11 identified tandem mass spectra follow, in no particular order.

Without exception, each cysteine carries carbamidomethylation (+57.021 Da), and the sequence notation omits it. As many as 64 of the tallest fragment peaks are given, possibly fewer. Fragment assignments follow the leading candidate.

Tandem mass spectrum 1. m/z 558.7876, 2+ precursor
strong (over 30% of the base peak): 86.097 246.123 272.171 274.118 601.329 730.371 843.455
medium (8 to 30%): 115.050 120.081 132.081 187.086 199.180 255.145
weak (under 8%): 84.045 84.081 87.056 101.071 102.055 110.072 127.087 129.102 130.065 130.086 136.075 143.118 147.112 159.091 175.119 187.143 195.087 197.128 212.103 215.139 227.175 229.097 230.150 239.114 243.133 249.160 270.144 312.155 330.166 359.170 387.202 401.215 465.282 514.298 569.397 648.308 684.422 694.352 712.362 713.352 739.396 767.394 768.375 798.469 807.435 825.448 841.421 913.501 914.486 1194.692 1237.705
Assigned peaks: 175.119 y1, 272.171 y2, 401.215 y3, 514.298 y4, 601.329 y5, 730.371 y6, 843.455 y7, 274.118 b2, 387.202 b3, 255.145 y2-NH3, 712.362 y6-H2O, 713.352 y6-NH3, 825.448 y7-H2O, 246.123 a2, 215.139 internal LE-CO, 243.133 internal LE, 312.155 internal LES-H2O, 330.166 internal LES, 84.045 Imm-E-H2O, 86.097 Imm-L/I, 102.055 Imm-E, 159.091 Imm-W
Ranked matches:
#1 SWLESLEPR [99%]
Precursor mass error: -0.4 ppm
Bonds covered: 7 of 8
Precursor neutral mass: 1115.561 Da

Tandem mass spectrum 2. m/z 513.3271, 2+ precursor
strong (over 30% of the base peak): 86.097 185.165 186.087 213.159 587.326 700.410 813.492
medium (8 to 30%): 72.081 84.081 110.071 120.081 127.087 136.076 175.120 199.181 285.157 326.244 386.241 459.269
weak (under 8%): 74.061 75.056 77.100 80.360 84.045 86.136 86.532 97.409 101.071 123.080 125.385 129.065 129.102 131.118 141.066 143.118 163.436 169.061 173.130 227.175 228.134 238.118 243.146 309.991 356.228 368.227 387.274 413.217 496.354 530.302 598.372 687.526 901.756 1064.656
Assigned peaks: 175.120 y1, 459.269 y5, 530.302 y6, 587.326 y7, 700.410 y8, 813.492 y9, 213.159 b2, 326.244 b3, 496.354 b5, 185.165 a2, 101.071 internal GA-CO, 129.065 internal GA, 186.087 internal GAG, 199.181 internal LL-CO, 227.175 internal LL, 228.134 internal GAV, 285.157 internal GGAV, 72.081 Imm-V, 86.097 Imm-L/I
Ranked matches:
#1 VLLLGAGGAVR [99%]
Precursor mass error: +0.3 ppm
Bonds covered: 6 of 10
Precursor neutral mass: 1024.640 Da

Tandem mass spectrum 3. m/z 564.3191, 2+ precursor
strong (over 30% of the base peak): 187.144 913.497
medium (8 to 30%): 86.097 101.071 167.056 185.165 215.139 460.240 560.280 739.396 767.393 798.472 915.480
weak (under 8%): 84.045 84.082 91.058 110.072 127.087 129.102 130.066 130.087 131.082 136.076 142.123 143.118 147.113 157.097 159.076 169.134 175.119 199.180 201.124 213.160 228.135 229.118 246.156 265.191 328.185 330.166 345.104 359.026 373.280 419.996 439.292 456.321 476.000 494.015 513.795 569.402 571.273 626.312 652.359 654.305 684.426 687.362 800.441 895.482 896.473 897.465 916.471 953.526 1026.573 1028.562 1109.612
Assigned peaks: 147.113 y1, 460.240 y4, 687.362 y6, 800.441 y7, 915.480 y8, 1028.562 y9, 213.160 b2, 328.185 b3, 129.102 y1-H2O, 130.087 y1-NH3, 571.273 y5-NH3, 897.465 y8-H2O, 185.165 a2, 84.045 Imm-Q-NH3, 84.082 Imm-K-NH3, 86.097 Imm-L/I, 101.071 Imm-Q
Ranked matches:
#1 VLDIVQPTDK [99%]
Precursor mass error: +0.2 ppm
Bonds covered: 6 of 9
Precursor neutral mass: 1126.624 Da

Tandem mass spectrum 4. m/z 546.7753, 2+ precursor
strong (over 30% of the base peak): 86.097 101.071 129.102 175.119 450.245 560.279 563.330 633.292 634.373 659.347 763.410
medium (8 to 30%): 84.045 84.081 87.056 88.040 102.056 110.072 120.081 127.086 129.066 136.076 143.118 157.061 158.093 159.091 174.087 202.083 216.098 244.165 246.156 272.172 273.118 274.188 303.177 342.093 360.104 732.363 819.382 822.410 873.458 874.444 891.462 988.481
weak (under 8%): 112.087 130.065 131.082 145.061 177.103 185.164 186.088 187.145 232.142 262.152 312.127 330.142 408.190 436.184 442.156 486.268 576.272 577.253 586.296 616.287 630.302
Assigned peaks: 175.119 y1, 232.142 y2, 303.177 y3, 450.245 y4, 563.330 y5, 634.373 y6, 763.410 y7, 891.462 y8, 202.083 b2, 330.142 b3, 158.093 y1-NH3, 873.458 y8-H2O, 874.444 y8-NH3, 312.127 b3-H2O, 442.156 b4-NH3, 87.056 a1, 174.087 a2, 129.066 internal AG, 216.098 internal SQ, 84.045 Imm-E-H2O, 86.097 Imm-L/I, 101.071 Imm-Q, 102.056 Imm-E, 112.087 Imm-R-NH3, 120.081 Imm-F
Ranked matches:
#1 NSQEALFAGR [99%]
Precursor mass error: +0.1 ppm
Bonds covered: 8 of 9
Precursor neutral mass: 1091.536 Da

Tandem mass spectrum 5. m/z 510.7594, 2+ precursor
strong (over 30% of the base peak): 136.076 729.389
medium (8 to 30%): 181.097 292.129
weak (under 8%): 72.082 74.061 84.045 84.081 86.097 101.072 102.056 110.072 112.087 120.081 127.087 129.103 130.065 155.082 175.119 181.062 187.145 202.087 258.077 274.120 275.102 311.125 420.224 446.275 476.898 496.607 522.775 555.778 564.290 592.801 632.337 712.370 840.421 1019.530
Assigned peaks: 175.119 y1, 446.275 y4, 632.337 y6, 729.389 y7, 292.129 b2, 712.370 y7-NH3, 840.421 y8-NH3, 420.224 y8-H2O++, 274.120 b2-H2O, 275.102 b2-NH3, 127.087 internal PG-CO, 155.082 internal PG, 74.061 Imm-T, 84.045 Imm-E-H2O, 86.097 Imm-L/I, 101.072 Imm-Q, 102.056 Imm-E, 112.087 Imm-R-NH3, 136.076 Imm-Y
Ranked matches:
#1 YQPGEGITR [99%]
Precursor mass error: +0.6 ppm
Bonds covered: 4 of 8
Precursor neutral mass: 1019.504 Da

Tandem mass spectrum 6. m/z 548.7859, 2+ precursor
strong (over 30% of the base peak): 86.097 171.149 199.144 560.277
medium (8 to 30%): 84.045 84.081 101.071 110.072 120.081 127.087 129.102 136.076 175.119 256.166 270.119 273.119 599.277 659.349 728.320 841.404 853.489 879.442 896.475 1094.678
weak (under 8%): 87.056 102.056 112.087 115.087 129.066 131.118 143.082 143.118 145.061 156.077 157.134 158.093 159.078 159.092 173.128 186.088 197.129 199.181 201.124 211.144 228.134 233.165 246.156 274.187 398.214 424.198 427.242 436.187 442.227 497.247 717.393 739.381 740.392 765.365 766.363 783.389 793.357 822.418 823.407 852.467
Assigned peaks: 175.119 y1, 599.277 y5, 728.320 y6, 841.404 y7, 143.082 b2, 256.166 b3, 158.093 y1-NH3, 115.087 a2, 84.045 Imm-E-H2O, 86.097 Imm-L/I, 102.056 Imm-E, 112.087 Imm-R-NH3, 136.076 Imm-Y
Ranked matches:
#1 AALLESSYSR [99%]
Precursor mass error: +1.1 ppm
Bonds covered: 5 of 9
Precursor neutral mass: 1095.557 Da

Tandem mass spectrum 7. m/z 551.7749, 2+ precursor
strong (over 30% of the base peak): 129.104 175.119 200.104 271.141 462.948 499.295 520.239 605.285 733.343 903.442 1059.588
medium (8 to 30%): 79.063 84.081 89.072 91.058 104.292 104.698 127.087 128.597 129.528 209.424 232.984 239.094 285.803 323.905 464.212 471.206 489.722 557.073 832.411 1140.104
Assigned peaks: 175.119 y1, 605.285 y5, 733.343 y6, 832.411 y7, 903.442 y8, 200.104 b2, 271.141 b3
Ranked matches:
#1 AQAVQAQACR [99%]
Precursor mass error: +0.3 ppm
Bonds covered: 5 of 9
Precursor neutral mass: 1101.535 Da

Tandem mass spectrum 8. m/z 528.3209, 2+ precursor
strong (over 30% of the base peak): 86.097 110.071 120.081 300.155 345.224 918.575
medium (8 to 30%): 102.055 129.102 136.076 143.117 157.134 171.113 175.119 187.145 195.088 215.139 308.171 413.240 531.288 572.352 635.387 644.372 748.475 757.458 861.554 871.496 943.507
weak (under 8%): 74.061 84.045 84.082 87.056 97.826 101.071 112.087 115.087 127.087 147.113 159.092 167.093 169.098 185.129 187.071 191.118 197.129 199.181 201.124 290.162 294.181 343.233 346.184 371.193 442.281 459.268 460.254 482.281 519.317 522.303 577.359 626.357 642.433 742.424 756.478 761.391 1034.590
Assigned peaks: 175.119 y1, 522.303 y4, 635.387 y5, 748.475 y6, 861.554 y7, 918.575 y8, 195.088 b2, 308.171 b3, 290.162 b3-H2O, 167.093 a2, 519.317 parent-H2O++, 143.117 internal GL-CO, 171.113 internal GL, 201.124 internal LS, 86.097 Imm-L/I, 110.071 Imm-H, 112.087 Imm-R-NH3, 120.081 Imm-F
Ranked matches:
#1 HGLILSFLR [99%]
Precursor mass error: -1.4 ppm
Bonds covered: 6 of 8
Precursor neutral mass: 1054.627 Da

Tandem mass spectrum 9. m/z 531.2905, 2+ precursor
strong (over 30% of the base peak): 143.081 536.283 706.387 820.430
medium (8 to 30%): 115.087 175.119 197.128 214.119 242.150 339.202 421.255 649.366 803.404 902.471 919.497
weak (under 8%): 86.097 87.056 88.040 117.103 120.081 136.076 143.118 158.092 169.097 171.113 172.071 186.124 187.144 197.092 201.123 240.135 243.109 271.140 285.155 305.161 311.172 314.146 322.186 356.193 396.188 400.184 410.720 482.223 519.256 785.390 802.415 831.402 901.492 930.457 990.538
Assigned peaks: 175.119 y1, 322.186 y2, 421.255 y3, 536.283 y4, 649.366 y5, 706.387 y6, 820.430 y7, 410.720 y7++, 919.497 y8, 990.538 y9, 143.081 b2, 242.150 b3, 356.193 b4, 158.092 y1-NH3, 305.161 y2-NH3, 519.256 y4-NH3, 802.415 y7-H2O, 803.404 y7-NH3, 901.492 y8-H2O, 902.471 y8-NH3, 396.188 b5-NH3, 115.087 a2, 143.118 internal AV-CO, 171.113 internal AV, 172.071 internal NG, 186.124 internal VN-CO, 214.119 internal VN, 271.140 internal VNG, 285.155 internal AVN, 400.184 internal NGID, 86.097 Imm-L/I, 87.056 Imm-N, 88.040 Imm-D, 120.081 Imm-F
Ranked matches:
#1 AAVNGIDVFR [99%]
Precursor mass error: -0.1 ppm
Bonds covered: 9 of 9
Precursor neutral mass: 1060.566 Da

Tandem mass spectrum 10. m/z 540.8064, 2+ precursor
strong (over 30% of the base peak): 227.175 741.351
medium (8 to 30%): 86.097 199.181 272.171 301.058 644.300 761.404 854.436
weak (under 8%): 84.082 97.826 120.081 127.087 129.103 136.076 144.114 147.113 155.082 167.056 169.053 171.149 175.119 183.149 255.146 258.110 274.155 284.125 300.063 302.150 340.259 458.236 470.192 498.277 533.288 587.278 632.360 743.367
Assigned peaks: 175.119 y1, 272.171 y2, 458.236 y4, 587.278 y5, 644.300 y6, 741.351 y7, 854.436 y8, 227.175 b2, 340.259 b3, 255.146 y2-NH3, 199.181 a2, 127.087 internal PG-CO, 155.082 internal PG, 284.125 internal PGE, 86.097 Imm-L/I
Ranked matches:
#1 LLLPGEGEPR [99%]
Precursor mass error: +0.7 ppm
Bonds covered: 7 of 9
Precursor neutral mass: 1079.598 Da

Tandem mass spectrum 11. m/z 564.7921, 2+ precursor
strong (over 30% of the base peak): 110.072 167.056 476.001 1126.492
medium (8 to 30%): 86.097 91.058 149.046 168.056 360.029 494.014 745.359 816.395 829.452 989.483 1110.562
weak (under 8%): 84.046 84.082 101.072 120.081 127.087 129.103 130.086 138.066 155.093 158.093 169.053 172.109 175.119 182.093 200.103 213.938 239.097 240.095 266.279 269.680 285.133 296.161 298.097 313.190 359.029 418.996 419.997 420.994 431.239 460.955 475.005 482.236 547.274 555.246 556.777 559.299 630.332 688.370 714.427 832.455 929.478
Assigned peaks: 175.119 y1, 431.239 y4, 559.299 y5, 630.332 y6, 745.359 y7, 816.395 y8, 929.478 y9, 200.103 b2, 313.190 b3, 158.093 y1-NH3, 182.093 b2-H2O, 296.161 b3-NH3, 101.072 a1, 172.109 a2, 84.046 Imm-Q-NH3, 86.097 Imm-L/I
Ranked matches:
#1 QALADAQAQGR [99%]
Precursor mass error: +1.2 ppm
Bonds covered: 7 of 10
Precursor neutral mass: 1127.570 Da

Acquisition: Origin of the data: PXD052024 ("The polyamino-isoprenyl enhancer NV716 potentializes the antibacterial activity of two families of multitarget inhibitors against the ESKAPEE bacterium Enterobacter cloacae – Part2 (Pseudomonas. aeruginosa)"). The specimen is from Pseudomonas aeruginosa BWHPSA046. Target proteins of the cyclophostin/cyclipostin analog inhibitor probe CyC32yne were captured from a total lysate of Pseudomonas aeruginosa PAO1 by click-chemistry activity-based protein profiling. Probe-treated lysate was compared with a DMSO control lysate by label-free proteomics. Protein cleavage by trypsin. Run on Q Exactive Plus. Fragment m/z values are singly charged equivalents where a charge could be assigned, and as recorded otherwise.